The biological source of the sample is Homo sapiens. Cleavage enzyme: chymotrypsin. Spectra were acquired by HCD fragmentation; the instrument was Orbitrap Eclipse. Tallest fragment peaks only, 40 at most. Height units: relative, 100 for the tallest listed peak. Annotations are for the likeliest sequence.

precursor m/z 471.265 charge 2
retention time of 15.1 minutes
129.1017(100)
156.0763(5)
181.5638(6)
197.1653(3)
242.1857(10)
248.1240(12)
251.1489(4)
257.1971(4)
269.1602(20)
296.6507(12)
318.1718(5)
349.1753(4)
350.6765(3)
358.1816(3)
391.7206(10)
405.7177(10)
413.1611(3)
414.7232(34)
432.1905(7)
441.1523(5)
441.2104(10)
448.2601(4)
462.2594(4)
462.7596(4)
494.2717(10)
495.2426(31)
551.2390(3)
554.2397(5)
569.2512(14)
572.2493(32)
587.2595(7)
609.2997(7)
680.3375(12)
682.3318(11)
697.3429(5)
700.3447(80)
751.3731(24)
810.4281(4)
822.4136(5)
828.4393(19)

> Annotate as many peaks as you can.
- 269.1602: y2 +HL
- 441.2104: y4 +GD
- 572.2493: y5 +M
- 700.3447: y6 +K
- 350.6765: y6^2+
- 828.4393: y7 +K
- 414.7232: y7^2+
- 242.1857: b2 +IK
- 810.4281: b7
- 405.7177: b7^2+
- 251.1489: y2-H2O
- 554.2397: y5-H2O
- 682.3318: y6-H2O
- 462.2594: parent-H2O^2+
- 257.1971: KK internal
- 432.1905: KMGD internal
- 441.1523: MGDH internal
- 462.7596: parent-H2O^2+ isotope

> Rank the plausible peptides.
- IKKMGDHL - 99%